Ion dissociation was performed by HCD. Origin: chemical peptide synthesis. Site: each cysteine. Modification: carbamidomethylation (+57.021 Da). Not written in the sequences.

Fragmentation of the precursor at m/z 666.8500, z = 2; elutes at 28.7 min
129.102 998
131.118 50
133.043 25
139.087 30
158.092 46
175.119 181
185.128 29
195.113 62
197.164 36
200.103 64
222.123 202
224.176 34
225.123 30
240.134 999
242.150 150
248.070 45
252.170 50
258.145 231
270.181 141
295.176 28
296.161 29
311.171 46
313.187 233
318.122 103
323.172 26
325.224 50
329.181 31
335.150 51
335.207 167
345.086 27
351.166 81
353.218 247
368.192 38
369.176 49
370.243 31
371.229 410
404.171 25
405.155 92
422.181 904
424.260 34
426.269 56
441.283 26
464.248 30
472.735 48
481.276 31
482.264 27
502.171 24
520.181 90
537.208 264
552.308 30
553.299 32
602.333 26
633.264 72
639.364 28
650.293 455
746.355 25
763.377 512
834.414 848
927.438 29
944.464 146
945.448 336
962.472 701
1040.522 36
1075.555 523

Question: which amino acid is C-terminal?
Residue: arginine (R).

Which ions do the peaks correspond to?
175.119 is y(1); 335.150 is y(2); 422.181 is y(3); 537.208 is y(4); 650.293 is y(5); 763.377 is y(6); 834.414 is y(7); 962.472 is y(8); 1075.555 is y(9); 602.333 is y(10)++; 258.145 is b(2); 371.229 is b(3); 158.092 is y(1)-NH3; 318.122 is y(2)-NH3; 404.171 is y(3)-H2O; 405.155 is y(3)-NH3; 520.181 is y(4)-NH3; 633.264 is y(5)-NH3; 746.355 is y(6)-NH3; 944.464 is y(8)-H2O; 945.448 is y(8)-NH3; 472.735 is y(8)-H2O++; 240.134 is b(2)-H2O; 353.218 is b(3)-H2O; 481.276 is b(4)-H2O; 482.264 is b(4)-NH3; 552.308 is b(5)-H2O; 553.299 is b(5)-NH3; 185.128 is int(AI); 200.103 is int(QA); 242.150 is int(IQ); 248.070 is int(SC); 313.187 is int(IQA); 370.243 is int(KIQ); 426.269 is int(IQAI); 441.283 is int(KIQA); 133.043 is immonium C(cam)

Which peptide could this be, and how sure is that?
EKIQAIIDSCR
Est. probability: 99%
Lower-ranked matches: none found

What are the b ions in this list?
b2 and b3.

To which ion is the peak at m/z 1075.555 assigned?
m/z: 1075.555 | Ion: y(9) | Description: the last 9 residues (IQAIIDSCR), charge 1+